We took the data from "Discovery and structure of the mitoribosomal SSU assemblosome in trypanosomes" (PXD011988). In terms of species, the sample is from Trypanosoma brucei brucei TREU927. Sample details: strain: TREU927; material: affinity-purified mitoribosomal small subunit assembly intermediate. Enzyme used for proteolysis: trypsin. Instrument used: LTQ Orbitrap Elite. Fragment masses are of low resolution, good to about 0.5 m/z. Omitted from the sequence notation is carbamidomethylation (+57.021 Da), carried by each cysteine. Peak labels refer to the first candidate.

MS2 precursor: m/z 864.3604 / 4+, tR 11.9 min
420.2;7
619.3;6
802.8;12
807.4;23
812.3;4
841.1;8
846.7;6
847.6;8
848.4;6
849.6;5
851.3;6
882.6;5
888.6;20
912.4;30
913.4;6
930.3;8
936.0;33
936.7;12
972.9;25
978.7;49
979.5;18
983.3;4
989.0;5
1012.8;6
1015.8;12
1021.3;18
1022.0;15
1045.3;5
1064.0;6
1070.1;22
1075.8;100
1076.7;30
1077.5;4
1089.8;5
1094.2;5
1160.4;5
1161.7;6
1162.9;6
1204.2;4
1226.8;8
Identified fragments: 420.2 is y4, 619.3 is y6 +QA, 972.9 is y18^2, 1045.3 is y20^2 +GS, 1160.4 is y23^2 +GSS, 1204.2 is y24^2 +S
Peptide candidates:
1. TEYQQAAAANSGSSGSSSTEGQGEQQQQQASGEK, carrying a calcium ion in place of two protons (+37.947 Da) at an undetermined site [tentative, 40%]
Precursor neutral mass: 3453.412 Da